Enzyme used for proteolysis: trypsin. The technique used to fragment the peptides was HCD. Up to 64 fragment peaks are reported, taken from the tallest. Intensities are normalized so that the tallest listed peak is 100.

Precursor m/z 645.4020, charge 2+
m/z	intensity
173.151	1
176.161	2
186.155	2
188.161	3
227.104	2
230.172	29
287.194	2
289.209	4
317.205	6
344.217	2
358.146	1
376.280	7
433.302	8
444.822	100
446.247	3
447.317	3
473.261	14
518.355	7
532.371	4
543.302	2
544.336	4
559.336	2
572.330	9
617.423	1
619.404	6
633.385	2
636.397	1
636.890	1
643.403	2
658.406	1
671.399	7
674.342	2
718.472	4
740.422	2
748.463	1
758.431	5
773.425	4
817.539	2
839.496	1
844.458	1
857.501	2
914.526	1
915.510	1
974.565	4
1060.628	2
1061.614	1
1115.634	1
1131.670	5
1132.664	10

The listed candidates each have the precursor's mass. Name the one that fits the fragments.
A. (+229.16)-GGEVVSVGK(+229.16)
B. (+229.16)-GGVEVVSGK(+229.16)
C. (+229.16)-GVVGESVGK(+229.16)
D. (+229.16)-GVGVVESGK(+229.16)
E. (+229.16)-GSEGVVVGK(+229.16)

A
The counts of b and y ions that match are 14 for A, 10 for B, 9 for C, 5 for D and 7 for E.

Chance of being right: 99%
Peak annotations: 230.172 = intact tag | 287.194 = b1 | 344.217 = b2 | 376.280 = y1 | 433.302 = y2 | 473.261 = b3 | 532.371 = y3 | 544.336 = a4 | 572.330 = b4 | 619.404 = y4 | 636.397 = precursor-H2O 2+ | 636.890 = precursor-NH3 2+ | 643.403 = a5 | 671.399 = b5 | 718.472 = y5 | 740.422 = b6-H2O | 758.431 = b6 | 817.539 = y6 | 839.496 = b7-H2O | 857.501 = b7 | 914.526 = b8
Likely interfering peptide: (+229.16)-SPEMVAAK(+229.16), 2+, precursor 645.89. Ions: 447.317 = y2 | 518.355 = y3 | 543.302 = b3 | 617.423 = y4 | 674.342 = b4 | 748.463 = y5 | 844.458 = b6 | 974.565 = y7